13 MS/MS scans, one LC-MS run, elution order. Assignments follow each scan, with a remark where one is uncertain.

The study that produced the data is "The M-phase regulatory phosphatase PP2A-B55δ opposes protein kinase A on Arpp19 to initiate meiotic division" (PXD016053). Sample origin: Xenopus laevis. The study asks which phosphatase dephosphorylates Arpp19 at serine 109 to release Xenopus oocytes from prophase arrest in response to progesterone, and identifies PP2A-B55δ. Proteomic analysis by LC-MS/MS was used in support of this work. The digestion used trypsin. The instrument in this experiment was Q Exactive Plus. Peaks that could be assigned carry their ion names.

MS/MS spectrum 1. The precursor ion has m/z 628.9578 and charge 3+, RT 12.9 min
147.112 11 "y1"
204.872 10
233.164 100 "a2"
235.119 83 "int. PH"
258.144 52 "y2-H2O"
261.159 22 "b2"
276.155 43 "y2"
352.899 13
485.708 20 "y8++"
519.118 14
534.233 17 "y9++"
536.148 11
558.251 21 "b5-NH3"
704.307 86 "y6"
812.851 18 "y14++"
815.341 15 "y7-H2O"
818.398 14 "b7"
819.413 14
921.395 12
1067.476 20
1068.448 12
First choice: FIANEKDPHEPSEDEK, strong, 90%
Mods: none
Monoisotopic mass: 1883.8537 Da
Precursor error: -1.1 ppm
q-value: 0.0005
Order not shown by the fragments: F1-I2, A3-D7, H9-E10, P11-D14

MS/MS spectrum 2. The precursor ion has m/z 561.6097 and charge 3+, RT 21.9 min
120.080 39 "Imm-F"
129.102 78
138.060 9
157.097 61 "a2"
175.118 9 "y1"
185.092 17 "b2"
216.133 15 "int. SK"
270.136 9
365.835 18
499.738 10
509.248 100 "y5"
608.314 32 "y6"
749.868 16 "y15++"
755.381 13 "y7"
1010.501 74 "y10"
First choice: SPGESSKPSAFVGGGYR, strong, 90%
Mods: none
Monoisotopic mass: 1681.8060 Da
Precursor error: +0.8 ppm
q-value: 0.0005
Order not shown by the fragments: S1-P2, G3-K7, P8-A10, G13-Y16

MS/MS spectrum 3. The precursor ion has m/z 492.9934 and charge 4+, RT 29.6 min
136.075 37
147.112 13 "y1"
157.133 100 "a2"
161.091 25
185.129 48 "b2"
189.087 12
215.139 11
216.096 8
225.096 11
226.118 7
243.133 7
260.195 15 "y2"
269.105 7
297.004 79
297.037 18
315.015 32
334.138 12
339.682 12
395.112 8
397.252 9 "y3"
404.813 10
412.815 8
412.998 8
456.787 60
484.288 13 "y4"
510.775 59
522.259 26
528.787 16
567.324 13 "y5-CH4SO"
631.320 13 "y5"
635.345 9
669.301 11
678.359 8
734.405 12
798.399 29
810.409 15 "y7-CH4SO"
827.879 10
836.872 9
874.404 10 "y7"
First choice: IAIEMHGTLEDQM[Oxidation]SHLK, strong, 90%
Mods: oxidation on M13
Monoisotopic mass: 1967.9445 Da
Precursor error: +0.0 ppm
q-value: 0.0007
Order not shown by the fragments: I1-A2, I3-E10, D11-Q12

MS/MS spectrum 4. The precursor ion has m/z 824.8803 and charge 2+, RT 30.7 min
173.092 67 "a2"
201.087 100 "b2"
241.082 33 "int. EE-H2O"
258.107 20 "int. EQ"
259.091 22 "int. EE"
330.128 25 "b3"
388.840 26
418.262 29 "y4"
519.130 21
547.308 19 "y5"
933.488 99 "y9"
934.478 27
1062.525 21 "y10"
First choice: AEEEQEGSLEESIAK, strong, 90%
Mods: none
Monoisotopic mass: 1647.7475 Da
Precursor error: -0.9 ppm
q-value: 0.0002
Order not shown by the fragments: A1-E2, E4-Q5, G7-E10, S12-K15

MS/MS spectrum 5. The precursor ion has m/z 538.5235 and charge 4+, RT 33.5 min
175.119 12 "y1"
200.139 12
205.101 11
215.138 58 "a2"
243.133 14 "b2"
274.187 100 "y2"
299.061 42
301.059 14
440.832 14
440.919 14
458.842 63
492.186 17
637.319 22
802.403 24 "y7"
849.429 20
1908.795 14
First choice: LEELEREEALHGELNDVR, weak, 60%

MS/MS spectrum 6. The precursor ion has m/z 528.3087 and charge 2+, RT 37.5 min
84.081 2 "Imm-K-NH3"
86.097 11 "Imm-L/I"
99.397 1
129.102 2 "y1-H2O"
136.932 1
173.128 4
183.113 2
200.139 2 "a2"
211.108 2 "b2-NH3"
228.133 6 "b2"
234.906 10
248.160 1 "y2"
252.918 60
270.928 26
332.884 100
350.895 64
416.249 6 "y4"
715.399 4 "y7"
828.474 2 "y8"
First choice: LNIGELPATK, strong, 90%
Mods: none
Monoisotopic mass: 1054.6023 Da
Precursor error: +0.6 ppm
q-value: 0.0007
Order not shown by the fragments: L1-N2, G4-L6, P7-A8, T9-K10

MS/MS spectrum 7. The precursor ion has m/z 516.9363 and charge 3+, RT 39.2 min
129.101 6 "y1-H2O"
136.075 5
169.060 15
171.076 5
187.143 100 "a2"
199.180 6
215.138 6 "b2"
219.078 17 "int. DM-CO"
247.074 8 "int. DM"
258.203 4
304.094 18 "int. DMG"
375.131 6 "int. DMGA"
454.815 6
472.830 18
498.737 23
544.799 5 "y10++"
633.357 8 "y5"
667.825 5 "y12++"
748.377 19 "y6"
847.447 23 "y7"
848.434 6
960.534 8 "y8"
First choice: TIDMGALVDETQKK, strong, 90%
Mods: none
Monoisotopic mass: 1547.7865 Da
Precursor error: +0.4 ppm
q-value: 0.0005
Order not shown by the fragments: T1-I2, D3-M4, G5-A6, E10-K14

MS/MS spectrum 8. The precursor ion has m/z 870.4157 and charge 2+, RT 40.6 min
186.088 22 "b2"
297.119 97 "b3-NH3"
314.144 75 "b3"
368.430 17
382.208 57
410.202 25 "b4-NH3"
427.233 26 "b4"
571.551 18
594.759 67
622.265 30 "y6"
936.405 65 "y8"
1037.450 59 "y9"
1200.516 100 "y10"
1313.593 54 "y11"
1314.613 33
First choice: QGQIIYTWQGDDSTK, very strong, 99%
Mods: none
Monoisotopic mass: 1738.8162 Da
Precursor error: +0.4 ppm
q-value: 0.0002
Order not shown by the fragments: Q1-G2, W8-Q9, G10-K15

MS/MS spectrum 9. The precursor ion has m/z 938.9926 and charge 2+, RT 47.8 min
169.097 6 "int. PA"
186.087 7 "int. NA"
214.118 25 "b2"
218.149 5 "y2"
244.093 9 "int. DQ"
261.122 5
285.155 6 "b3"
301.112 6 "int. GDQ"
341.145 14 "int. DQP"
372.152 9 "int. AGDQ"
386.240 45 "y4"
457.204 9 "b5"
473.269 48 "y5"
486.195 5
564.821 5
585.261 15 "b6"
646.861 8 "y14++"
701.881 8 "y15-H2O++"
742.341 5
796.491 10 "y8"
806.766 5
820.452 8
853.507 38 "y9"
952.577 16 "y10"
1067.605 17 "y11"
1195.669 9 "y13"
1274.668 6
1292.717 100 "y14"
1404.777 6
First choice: VNAGDQPGADVGPLISPAAK, very strong, 99%
Mods: none
Monoisotopic mass: 1875.9690 Da
Precursor error: +0.9 ppm
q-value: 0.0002
Order not shown by the fragments: V1-N2, G4-D5, G8-A9, P13-I15, P17-A18, A19-K20

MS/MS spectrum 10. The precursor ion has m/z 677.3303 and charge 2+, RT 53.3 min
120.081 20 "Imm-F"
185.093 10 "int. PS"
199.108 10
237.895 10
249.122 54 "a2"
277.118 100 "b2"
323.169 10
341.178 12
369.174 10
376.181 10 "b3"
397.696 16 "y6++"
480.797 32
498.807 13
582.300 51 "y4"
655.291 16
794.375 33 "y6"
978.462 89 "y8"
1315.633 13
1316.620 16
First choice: FEVPSPDYPFR, strong, 90%
Mods: none
Monoisotopic mass: 1352.6401 Da
Precursor error: +4.4 ppm
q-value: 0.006
Order not shown by the fragments: F1-E2, P4-S5, P6-D7, Y8-R11

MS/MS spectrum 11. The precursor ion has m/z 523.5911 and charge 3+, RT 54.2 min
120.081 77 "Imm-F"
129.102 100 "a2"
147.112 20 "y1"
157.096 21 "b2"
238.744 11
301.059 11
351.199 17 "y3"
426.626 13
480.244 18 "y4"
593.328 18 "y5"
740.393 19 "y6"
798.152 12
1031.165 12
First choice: GVEEQTNAFLEGFK, strong, 90%
Mods: none
Monoisotopic mass: 1567.7518 Da
Precursor error: -0.2 ppm
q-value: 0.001
Order not shown by the fragments: G1-V2, E3-A8, G12-F13

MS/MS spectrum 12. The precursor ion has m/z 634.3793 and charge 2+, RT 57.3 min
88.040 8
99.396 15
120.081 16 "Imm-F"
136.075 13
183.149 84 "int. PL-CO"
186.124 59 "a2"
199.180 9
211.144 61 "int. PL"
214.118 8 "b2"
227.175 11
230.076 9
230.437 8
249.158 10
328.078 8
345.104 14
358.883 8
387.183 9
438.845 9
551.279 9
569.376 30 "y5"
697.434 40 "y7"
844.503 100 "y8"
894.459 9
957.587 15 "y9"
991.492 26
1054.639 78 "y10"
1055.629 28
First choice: NVPLFGAPIALR, strong, 90%
Mods: none
Monoisotopic mass: 1266.7448 Da
Precursor error: -0.6 ppm
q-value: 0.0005
Order not shown by the fragments: N1-V2, G6-A7, P8-R12

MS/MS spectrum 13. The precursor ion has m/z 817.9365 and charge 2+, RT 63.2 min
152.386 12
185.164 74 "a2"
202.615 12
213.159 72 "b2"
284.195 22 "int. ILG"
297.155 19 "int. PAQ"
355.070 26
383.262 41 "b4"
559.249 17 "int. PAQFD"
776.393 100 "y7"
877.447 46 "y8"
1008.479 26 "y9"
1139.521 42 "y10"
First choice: VILGLMMTPAQFDAK, strong, 90%
Mods: none
Monoisotopic mass: 1633.8572 Da
Precursor error: +0.8 ppm
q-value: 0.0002
Order not shown by the fragments: V1-I2, L3-G4, P9-K15